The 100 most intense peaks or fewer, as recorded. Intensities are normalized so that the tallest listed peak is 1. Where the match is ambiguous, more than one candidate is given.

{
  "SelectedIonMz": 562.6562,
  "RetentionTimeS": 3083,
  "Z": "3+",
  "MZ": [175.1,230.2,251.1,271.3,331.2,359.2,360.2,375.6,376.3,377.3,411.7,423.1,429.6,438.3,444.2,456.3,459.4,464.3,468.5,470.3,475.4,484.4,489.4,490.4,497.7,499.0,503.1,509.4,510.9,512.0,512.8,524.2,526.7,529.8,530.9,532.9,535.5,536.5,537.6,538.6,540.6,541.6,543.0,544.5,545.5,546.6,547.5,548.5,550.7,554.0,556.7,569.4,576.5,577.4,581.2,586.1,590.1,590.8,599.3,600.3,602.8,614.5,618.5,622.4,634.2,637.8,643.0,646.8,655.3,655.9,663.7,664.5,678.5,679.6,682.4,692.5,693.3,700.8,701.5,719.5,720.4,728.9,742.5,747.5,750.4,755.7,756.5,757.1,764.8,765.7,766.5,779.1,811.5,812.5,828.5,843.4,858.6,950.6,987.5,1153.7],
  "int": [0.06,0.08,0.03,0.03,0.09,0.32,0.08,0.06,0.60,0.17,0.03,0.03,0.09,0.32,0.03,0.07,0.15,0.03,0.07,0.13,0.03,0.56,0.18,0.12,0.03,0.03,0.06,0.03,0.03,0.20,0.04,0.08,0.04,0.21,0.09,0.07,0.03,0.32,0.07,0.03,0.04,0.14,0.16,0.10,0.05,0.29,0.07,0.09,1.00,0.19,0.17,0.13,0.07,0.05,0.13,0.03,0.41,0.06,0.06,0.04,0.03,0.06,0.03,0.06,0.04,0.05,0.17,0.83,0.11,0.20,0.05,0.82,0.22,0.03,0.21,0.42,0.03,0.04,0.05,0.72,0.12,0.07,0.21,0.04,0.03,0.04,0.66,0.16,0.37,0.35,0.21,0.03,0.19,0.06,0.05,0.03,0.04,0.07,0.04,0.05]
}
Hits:
* [TMT6plex]-EPILERPYGVQR - very high
Modifications: a TMT 6/10/11-plex tag on the N-terminus
Chemical formula: C73[13C]4H125N20[15N]O21
Calculated mass: 1684.9463 Da
Precursor mass error: +0.3 ppm
Explained intensity: 36%
Backbone bonds with an ion: 11 of 11
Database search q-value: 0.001
Protein match: Cytosolic carboxypeptidase 1 (AGTPBP1, Q9UPW5)
Residues: 661-672
Precursor neutral mass: 1684.947 Da
Residues the ladder does not order: none
Fragment ions:
- 175.1: y1
- 459.4: y4
- 622.4: y5
- 719.5: y6
- 438.3: y7++
- 664.5: y11++
- 359.2: b1
- 456.3: b2
- 569.4: b3
- 682.4: b4
- 811.5: b5
- 484.4: b6++
- 532.9: b7++
- 614.5: b8++
- 643.0: b9++
- 692.5: b10++
- 756.5: b11++
- 331.2: a1
- 556.7: p-H2O+++
- 720.4: y6 iso1
- 812.5: b5 iso1

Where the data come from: Organism of origin: Homo sapiens. Sample conditions: run type: fraction series; strain: Jurkat; material: cells; health: T-cell acute lymphoblastic leukemia cell line; time: 4 hours; tmt channels: vehicle (DMSO) x3, ALV1 1 µM, ALV2 1 µM; fraction: 16. The protease used was trypsin. Fragmentation: CID; instrument: Orbitrap Fusion Lumos. Fragment masses are of low resolution, good to about 0.5 m/z.